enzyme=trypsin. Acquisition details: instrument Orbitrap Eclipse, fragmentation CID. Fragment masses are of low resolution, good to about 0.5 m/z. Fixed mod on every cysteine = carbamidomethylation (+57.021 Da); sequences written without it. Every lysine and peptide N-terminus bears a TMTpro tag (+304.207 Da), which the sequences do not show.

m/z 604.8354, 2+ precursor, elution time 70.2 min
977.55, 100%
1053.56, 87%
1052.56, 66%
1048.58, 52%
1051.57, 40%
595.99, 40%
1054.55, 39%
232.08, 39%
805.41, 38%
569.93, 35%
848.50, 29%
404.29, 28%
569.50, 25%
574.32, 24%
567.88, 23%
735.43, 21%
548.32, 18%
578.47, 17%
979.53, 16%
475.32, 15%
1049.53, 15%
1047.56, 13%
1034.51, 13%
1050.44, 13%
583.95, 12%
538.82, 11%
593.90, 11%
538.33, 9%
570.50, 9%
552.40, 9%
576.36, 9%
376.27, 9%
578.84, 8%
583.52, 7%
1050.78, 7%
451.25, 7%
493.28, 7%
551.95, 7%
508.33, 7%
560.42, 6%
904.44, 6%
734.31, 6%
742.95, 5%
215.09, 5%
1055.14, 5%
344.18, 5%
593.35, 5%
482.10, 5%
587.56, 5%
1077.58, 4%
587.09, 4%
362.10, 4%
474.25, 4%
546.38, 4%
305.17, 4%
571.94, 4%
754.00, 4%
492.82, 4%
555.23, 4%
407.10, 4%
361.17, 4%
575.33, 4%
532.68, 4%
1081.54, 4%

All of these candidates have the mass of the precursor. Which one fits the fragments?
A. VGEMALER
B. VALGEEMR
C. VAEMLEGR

C, i.e. VAEMLEGR.

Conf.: confident, 99%
Peak assignments:
215.09 y2-NH3
232.08 y2
344.18 y3-NH3
361.17 y3
376.27 a1
404.29 b1
474.25 y4
475.32 b2
576.36 a3
595.99 precursor-H2O++
734.31 y6
735.43 b4
805.41 y7
848.50 b5
977.55 b6
1034.51 b7